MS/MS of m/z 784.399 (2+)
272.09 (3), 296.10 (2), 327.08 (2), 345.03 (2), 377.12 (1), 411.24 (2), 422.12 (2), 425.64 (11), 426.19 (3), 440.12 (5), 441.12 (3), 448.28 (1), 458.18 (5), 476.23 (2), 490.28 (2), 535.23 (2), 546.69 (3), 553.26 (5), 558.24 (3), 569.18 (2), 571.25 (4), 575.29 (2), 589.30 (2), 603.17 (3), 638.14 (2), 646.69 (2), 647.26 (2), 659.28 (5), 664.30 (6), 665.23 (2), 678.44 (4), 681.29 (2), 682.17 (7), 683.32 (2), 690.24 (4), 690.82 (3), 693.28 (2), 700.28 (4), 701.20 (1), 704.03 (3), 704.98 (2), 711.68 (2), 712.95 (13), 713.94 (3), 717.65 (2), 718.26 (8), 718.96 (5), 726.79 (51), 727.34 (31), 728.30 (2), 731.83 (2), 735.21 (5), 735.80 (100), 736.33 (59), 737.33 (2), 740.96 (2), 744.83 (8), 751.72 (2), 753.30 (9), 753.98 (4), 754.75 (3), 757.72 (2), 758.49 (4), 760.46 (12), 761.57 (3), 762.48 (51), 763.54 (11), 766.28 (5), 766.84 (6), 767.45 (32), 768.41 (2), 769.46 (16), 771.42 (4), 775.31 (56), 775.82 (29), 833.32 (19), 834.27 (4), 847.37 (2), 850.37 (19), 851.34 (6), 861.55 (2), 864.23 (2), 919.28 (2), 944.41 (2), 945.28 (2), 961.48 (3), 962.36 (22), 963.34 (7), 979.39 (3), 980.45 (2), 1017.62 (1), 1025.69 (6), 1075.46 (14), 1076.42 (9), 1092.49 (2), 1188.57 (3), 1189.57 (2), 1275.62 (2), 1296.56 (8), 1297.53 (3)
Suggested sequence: STSSLLEACTFRRP (confident, 99%)
Modified residues: none
Elemental formula: C66H110N20O22S
Matched intensity: 35%
Taxon: Homo sapiens
Observed mass: 1566.783 Da
Peptide ends: one end was not made by the enzyme
Labelled peaks: y2 +RP = 272.09 | y7 = 850.37 | y7(2+) = 425.64 | y8 +E = 979.39 | y13(2+) = 740.96 | b5 = 476.23 | b7 +LE = 718.26 | b12 = 1296.56 | b13(2+) +R = 726.79 | y4-NH3 = 558.24 | y5-NH3 = 659.28 | y7-NH3 = 833.32 | y8-H2O = 961.48 | y8-NH3 = 962.36 | y9-NH3 = 1075.46 | y10-NH3 = 1188.57 | b5-H2O = 458.18 | b6-H2O = 571.25 | b7-H2O = 700.28 | b8-H2O = 771.42 | parent-H2O(2+) = 775.31 | b7-H2O+i = 701.20 | y7-NH3+i = 834.27 | y7+i = 851.34 | y8-NH3+i = 963.34 | y8+i = 980.45 | y9-NH3+i = 1076.42 | y10-NH3+i = 1189.57 | b12+i = 1297.53

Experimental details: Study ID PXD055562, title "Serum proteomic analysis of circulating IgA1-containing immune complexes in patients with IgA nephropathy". organism=Homo sapiens. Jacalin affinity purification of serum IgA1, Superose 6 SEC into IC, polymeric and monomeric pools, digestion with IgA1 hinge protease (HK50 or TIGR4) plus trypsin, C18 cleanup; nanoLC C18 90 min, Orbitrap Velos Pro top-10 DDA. Peptides were produced with trypsin as the protease. MS used: LTQ Orbitrap Velos. MS2 resolution: low (0.5 m/z tolerance).